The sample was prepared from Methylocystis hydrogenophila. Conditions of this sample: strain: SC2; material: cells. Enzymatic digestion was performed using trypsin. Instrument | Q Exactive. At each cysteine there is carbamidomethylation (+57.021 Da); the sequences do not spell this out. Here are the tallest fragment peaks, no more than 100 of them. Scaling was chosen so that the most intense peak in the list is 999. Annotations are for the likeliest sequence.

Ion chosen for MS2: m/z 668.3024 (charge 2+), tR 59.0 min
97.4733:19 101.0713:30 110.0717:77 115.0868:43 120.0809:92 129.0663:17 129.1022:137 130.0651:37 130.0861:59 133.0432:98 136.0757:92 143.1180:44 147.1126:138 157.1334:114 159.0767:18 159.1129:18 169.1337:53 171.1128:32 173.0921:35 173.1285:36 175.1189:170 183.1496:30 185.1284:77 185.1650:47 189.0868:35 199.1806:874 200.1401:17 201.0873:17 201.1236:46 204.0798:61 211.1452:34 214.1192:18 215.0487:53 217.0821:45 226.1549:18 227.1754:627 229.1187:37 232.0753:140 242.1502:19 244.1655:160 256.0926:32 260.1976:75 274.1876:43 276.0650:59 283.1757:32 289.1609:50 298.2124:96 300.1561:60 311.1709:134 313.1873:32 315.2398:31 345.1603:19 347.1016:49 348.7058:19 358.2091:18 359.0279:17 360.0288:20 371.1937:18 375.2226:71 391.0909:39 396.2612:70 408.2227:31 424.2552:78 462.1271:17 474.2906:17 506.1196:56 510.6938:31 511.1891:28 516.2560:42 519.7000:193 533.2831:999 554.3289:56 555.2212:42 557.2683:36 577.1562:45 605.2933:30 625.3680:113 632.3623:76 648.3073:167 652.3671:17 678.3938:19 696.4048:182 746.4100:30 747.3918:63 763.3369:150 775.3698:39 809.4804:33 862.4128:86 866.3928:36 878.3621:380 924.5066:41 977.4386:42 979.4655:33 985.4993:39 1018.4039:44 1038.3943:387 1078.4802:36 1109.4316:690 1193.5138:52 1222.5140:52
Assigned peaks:
175.12,y1+ +R
289.16,y2+ +N
533.28,y4+ +PF
648.31,y5+ +D
763.34,y6+ +D
878.36,y7+ +D
1038.39,y8+ +C
519.70,y8++
1109.43,y9+ +A
555.22,y9++
1222.51,y10+ +L
227.18,b2+ +LL
298.21,b3+ +A
516.26,y4-NH3+
510.69,y8-H2O++
511.19,y8-NH3++
199.18,a2+
157.13,internal-LA-CO
185.13,internal-LA
204.08,internal-AC-CO
232.08,internal-AC
276.07,internal-CD
345.16,internal-LAC
347.10,internal-ACD
391.09,internal-CDD
462.13,internal-ACDD
506.12,internal-CDDD
120.08,F immonium
133.04,C(cam) immonium
Possible peptides:
- LLACDDDPFNR (prob. 99%)
Mass error: -1.7 ppm
Matched intensity: 63%
Bonds covered: 9 of 10
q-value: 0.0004
Order not shown by the fragments: P8-F9